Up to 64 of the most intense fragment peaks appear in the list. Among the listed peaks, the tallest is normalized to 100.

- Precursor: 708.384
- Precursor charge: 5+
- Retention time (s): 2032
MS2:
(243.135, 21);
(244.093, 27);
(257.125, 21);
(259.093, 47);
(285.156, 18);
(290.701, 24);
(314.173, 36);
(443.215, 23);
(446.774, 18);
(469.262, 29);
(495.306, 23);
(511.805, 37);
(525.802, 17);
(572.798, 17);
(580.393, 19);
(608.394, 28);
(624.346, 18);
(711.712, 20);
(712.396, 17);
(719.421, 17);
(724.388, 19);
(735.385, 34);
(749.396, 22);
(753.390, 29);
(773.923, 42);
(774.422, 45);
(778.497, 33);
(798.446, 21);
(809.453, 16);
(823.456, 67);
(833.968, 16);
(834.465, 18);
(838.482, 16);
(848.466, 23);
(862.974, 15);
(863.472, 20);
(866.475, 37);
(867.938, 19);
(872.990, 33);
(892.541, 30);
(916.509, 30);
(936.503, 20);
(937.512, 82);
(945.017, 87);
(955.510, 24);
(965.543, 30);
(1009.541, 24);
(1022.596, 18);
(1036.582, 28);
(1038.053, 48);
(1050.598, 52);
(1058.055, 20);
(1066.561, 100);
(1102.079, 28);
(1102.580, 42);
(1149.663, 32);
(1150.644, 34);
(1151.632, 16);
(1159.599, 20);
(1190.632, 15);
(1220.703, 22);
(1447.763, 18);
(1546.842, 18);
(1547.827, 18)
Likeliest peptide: EEPIRQIVANAGGEGSVVVEKVRADKNVNAGFNA
Conf.: low
Runners-up: none
Measured neutral mass: 3536.884 Da
Identified fragments: b2 = 259.093; b6-H2O = 735.385; b6 = 753.390; a7 = 838.482; b7-H2O = 848.466; b7 = 866.475; b8 = 965.543; b9 = 1036.582; y21 2+ = 1102.079; y21 2+ M+1 = 1102.580

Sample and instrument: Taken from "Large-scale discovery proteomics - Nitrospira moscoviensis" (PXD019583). Origin (species): Nitrospira moscoviensis. Experimental condition: strain: M-1; genome: NZ_CP011801.1; material: cells; medium: NOB mineral salts medium with nitrite; setting: membrane bioreactor, steady state; extract: membrane protein fraction (DDM solubilised). Cleavage enzyme: chymotrypsin. Mass spectrometer: Q Exactive.